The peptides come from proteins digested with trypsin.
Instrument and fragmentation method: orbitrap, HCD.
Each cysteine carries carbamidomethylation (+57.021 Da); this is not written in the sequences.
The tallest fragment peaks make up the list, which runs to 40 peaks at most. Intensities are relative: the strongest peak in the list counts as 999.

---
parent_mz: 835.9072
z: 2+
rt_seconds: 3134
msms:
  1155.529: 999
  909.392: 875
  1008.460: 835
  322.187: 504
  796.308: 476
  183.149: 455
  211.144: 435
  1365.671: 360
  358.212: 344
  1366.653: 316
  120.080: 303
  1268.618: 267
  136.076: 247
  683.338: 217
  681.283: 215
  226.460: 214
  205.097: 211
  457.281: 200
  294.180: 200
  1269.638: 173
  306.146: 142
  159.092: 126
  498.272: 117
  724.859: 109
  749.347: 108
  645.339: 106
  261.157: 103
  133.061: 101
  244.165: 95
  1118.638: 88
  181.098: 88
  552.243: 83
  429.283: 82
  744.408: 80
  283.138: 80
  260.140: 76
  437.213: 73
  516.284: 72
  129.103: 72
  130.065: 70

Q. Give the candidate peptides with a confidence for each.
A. FGTPLFVIDEDDFR
Estimated confidence: 0.99

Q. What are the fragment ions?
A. 322.187 (y2), 437.213 (y3), 552.243 (y4), 681.283 (y5), 796.308 (y6), 909.392 (y7), 1008.460 (y8), 1155.529 (y9), 1268.618 (y10), 1365.671 (y11), 683.338 (y11^2), 205.097 (b2), 306.146 (b3), 516.284 (b5), 724.859 (y12-H2O^2), 498.272 (b5-H2O), 645.339 (b6-H2O), 744.408 (b7-H2O), 183.149 (int PL-CO), 211.144 (int PL), 261.157 (int LF), 358.212 (int PLF), 457.281 (int PLFV), 120.080 (immonium F)

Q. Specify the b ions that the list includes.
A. b2, b3 and b5.